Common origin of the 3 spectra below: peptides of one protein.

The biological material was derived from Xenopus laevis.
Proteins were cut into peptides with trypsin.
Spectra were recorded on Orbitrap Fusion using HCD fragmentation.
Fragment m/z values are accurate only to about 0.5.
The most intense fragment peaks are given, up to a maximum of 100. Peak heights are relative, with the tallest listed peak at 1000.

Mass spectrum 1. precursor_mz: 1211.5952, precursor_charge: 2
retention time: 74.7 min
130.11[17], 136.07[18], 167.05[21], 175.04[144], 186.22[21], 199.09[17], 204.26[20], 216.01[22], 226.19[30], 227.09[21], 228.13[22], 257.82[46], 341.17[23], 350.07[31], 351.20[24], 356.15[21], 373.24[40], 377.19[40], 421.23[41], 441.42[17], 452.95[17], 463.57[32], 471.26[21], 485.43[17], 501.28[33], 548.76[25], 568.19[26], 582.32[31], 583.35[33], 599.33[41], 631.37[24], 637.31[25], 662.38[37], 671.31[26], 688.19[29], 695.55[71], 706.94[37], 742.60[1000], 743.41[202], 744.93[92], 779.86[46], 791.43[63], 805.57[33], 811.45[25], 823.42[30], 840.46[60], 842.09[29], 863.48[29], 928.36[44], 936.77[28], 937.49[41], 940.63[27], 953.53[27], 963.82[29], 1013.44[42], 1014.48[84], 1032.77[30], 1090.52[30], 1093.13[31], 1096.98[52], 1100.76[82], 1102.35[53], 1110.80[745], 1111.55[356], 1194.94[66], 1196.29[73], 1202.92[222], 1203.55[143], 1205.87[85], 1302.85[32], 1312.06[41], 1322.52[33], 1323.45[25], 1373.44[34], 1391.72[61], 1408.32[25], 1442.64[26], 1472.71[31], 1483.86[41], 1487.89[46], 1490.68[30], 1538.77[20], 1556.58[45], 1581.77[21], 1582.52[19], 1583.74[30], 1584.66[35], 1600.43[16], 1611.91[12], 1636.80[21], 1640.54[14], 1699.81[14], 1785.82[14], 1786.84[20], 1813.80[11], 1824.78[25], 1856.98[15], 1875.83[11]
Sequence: SDFAQACTDAGVRFIGPSPEVVR (high, 99%)
Peak labels:
- y1+ or a2+, 175.04
- b3+, 350.07
- y3-NH3+, 356.15
- y3+, 373.24
- b4+, 421.23
- y5-NH3+, 582.32
- y5+, 599.33
- y13++, 706.94
- y14++, 742.60
- y8-NH3+, 823.42
- y8+, 840.46
- y18++, 937.49
- y9+, 953.53
- y10+, 1100.76
- y21++, 1110.80
- prec-H2O++, 1202.92
- prec-NH3++, 1203.55
- b13+, 1322.52
- b13+ isotope, 1323.45
- y14+, 1483.86
- y15-NH3+, 1581.77

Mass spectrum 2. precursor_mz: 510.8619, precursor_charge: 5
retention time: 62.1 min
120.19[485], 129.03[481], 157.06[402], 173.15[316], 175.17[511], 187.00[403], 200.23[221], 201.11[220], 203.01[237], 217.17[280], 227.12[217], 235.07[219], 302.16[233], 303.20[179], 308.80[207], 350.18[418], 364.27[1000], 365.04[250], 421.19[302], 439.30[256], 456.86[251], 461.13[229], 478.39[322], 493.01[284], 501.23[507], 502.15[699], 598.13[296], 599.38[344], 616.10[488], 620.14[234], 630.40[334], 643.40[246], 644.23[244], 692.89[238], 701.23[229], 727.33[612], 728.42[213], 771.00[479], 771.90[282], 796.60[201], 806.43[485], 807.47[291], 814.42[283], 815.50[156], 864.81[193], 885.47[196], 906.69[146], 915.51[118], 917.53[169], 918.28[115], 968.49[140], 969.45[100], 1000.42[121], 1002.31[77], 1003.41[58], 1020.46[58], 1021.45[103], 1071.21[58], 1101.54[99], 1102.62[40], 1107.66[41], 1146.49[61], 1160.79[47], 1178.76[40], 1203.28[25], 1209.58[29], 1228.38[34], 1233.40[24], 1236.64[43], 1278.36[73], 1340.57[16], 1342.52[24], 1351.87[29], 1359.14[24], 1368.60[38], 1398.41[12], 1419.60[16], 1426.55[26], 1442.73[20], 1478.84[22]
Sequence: SDFAQACTDAGVRFIGPSPEVVRK (high, 99%)
Peak labels:
- imm(F), 120.19
- y1-H2O+, 129.03
- a2+, 175.17
- b2+, 203.01
- b3+, 350.18
- y6++, 364.27
- b4+, 421.19
- y4+, 501.23
- b6+, 620.14
- y5+, 630.40
- y12++, 692.89
- y6+, 727.33
- y6+ isotope, 728.42
- y14++, 771.00
- y15++, 806.43
- y7+, 814.42
- y7+ isotope, 815.50
- y9+, 968.49
- y9+ isotope, 969.45
- y21++, 1101.54

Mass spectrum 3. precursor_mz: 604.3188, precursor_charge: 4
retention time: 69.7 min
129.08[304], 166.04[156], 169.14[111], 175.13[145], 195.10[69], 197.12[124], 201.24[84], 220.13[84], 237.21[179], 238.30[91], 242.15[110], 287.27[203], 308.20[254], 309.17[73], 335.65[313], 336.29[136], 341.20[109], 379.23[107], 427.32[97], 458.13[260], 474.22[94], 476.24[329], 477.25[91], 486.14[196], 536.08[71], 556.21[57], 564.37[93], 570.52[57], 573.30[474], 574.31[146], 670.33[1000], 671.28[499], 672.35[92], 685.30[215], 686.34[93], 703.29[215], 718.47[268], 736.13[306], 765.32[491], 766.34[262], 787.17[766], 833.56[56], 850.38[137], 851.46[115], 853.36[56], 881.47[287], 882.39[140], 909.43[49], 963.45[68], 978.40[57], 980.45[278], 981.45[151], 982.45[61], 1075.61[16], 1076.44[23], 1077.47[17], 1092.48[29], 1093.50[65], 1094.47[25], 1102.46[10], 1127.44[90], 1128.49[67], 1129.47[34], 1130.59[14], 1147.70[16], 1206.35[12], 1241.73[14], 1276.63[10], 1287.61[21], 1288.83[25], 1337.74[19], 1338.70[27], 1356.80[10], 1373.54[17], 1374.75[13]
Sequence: AKPSSVDPVVPPIPMNDPPPGFR (high, 98%)
Peak labels:
- y1+, 175.13
- y5++, 287.27
- y6++, 335.65
- y3+, 379.23
- y4+, 476.24
- y4+ isotope, 477.25
- y5-NH3+, 556.21
- y10++, 564.37
- y5+, 573.30
- y5+ isotope, 574.31
- y6+, 670.33
- y6+ isotope, 671.28
- b7+, 685.30
- b7+ isotope, 686.34
- b8-NH3+, 765.32
- b8-NH3+ isotope, 766.34
- a9+, 853.36
- b9+, 881.47
- b10+, 980.45
- b10+ isotope, 981.45
- y10+, 1127.44
- y10+ isotope, 1128.49
- b13+, 1287.61
- y12+, 1337.74

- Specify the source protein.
  Pyruvate carboxylase (LOC108715122, A0A1L8GCZ4).

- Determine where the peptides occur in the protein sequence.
  SDFAQACTDAGVRFIGPSPEVVR (125-147), SDFAQACTDAGVRFIGPSPEVVRK (125-148), AKPSSVDPVVPPIPMNDPPPGFR (520-542).

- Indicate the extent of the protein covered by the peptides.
  Coverage by residue: 47 of 1177 (4%).